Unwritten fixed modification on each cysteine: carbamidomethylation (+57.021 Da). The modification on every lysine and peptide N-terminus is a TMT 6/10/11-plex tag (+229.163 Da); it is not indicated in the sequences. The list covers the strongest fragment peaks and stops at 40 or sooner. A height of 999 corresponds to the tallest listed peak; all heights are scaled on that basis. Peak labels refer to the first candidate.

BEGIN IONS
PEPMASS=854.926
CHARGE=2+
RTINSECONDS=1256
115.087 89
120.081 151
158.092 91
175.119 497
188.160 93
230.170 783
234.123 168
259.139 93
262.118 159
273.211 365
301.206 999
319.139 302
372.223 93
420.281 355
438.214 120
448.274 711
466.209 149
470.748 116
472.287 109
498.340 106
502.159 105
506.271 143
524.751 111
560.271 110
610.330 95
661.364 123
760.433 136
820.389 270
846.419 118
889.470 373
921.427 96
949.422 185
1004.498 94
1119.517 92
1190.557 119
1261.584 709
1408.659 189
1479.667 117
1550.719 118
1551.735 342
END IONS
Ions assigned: 175.119 [y1 +R] | 661.364 [y7] | 760.433 [y8 +V] | 889.470 [y9 +E] | 1004.498 [y10 +D] | 1261.584 [y12 +PC] | 1408.659 [y13 +F] | 301.206 [b1 +A] | 448.274 [b2 +F] | 820.389 [b5 +PCD] | 949.422 [b6 +E] | 1119.517 [b8 +VA] | 1190.557 [b9 +A] | 158.092 [y1-17] | 273.211 [a1] | 420.281 [a2] | 921.427 [a6] | 846.419 [precursor-17^2] | 502.159 [PCDE internal] | 120.081 [immonium F] | 230.170 [whole tag]
Top candidate: AFPCDEVAAVASSR - 99%
Formula: C70[13C]4H118N19[15N]O24S
Theoretical neutral mass: 1707.8453 Da
Bond coverage: 9 of 13
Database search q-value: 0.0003
From protein: Aspartate-semialdehyde dehydrogenase (asd, A0A222EUC2)
Observed mass: 1707.837 Da
Order not fixed by the main ion series: P3-C4, V10-S13

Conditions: Organism of origin: Qipengyuania flava. Conditions of this sample: strain: 21-3; genome: CP032228; material: cells; genotype: wild type; medium: 2216E marine broth in artificial seawater. Proteolysis: trypsin. The mass spectrometer used was Q Exactive Plus, with HCD as the fragmentation method.